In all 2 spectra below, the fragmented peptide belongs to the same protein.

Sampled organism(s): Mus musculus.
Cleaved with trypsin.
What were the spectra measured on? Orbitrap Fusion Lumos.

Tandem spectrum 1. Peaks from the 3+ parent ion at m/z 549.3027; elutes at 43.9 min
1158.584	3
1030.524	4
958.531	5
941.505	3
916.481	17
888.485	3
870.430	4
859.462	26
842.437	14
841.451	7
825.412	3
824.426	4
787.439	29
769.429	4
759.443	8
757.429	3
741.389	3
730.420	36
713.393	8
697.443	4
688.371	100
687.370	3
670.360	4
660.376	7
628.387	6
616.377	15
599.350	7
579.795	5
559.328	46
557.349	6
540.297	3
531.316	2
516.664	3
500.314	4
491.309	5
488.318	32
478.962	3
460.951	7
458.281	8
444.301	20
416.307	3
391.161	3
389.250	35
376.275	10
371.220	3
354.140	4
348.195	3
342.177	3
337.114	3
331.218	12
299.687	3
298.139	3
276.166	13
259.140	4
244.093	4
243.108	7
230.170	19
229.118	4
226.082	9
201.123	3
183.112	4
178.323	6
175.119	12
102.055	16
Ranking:
* [+229.1629]-TIN[+0.9840]EVENQVLTR - 99%
Peak labels: 175.119 y1 | 276.166 y2 | 389.250 y3 | 488.318 y4 | 616.377 y5 | 730.420 y6 | 859.462 y7 | 958.531 y8 | 331.218 b1 | 444.301 b2 | 559.328 b3 | 688.371 b4 | 787.439 b5 | 916.481 b6 | 1030.524 b7 | 1158.584 b8 | 259.140 y2-17 | 599.350 y5-17 | 299.687 y5-18^2 | 713.393 y6-17 | 841.451 y7-18 | 842.437 y7-17 | 941.505 y8-17 | 670.360 b4-18 | 769.429 b5-18 | 416.307 a2 | 660.376 a4 | 759.443 a5 | 888.485 a6 | 201.123 internal IN[+0.9840]-28 | 226.082 internal EN-18 | 229.118 internal IN[+0.9840] | 243.108 internal NQ | 244.093 internal EN | 342.177 internal NQV | 102.055 E immonium | 230.170 cleaved tag

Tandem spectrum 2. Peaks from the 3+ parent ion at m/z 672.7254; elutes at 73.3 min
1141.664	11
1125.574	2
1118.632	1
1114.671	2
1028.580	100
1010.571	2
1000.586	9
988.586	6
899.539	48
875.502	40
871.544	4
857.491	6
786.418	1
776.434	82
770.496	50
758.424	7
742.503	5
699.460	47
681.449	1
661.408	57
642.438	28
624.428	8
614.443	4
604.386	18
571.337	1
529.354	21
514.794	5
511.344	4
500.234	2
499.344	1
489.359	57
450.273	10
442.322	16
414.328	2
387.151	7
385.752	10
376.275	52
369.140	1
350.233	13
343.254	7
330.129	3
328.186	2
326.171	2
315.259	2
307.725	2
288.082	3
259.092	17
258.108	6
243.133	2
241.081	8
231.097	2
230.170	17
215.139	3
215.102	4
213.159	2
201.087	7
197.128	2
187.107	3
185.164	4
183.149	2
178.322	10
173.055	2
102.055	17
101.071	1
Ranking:
* [+229.1629]-LVSIGAEEIVDGN[+0.9840]LK[+229.1629] - 99%
Peak labels: 376.275 y1 | 489.359 y2 | 604.386 y3 | 661.408 y4 | 776.434 y5 | 875.502 y6 | 988.586 y7 | 343.254 b1 | 442.322 b2 | 529.354 b3 | 642.438 b4 | 699.460 b5 | 770.496 b6 | 899.539 b7 | 1028.580 b8 | 1141.664 b9 | 758.424 y5-18 | 857.491 y6-18 | 511.344 b3-18 | 624.428 b4-18 | 681.449 b5-18 | 1010.571 b8-18 | 315.259 a1 | 414.328 a2 | 614.443 a4 | 742.503 a6 | 871.544 a7 | 1000.586 a8 | 173.055 internal DG | 185.164 internal IV-28 | 187.107 internal VS | 201.087 internal AE | 213.159 internal IV | 215.102 internal VD | 215.139 internal EI-28 | 231.097 internal EE-28 | 241.081 internal EE-18 | 243.133 internal EI | 258.108 internal GAE | 259.092 internal EE | 288.082 internal DGN[+0.9840] | 328.186 internal IVD | 330.129 internal AEE | 387.151 internal GAEE | 102.055 E immonium | 230.170 cleaved tag

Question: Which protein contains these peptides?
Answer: Alpha-actinin-3 (Actn3, O88990).

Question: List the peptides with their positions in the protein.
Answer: LVSIGAEEIVDGNLK (120-134), TINEVENQVLTR (740-751).

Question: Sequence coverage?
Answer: 27 of 900 residues; coverage 3%.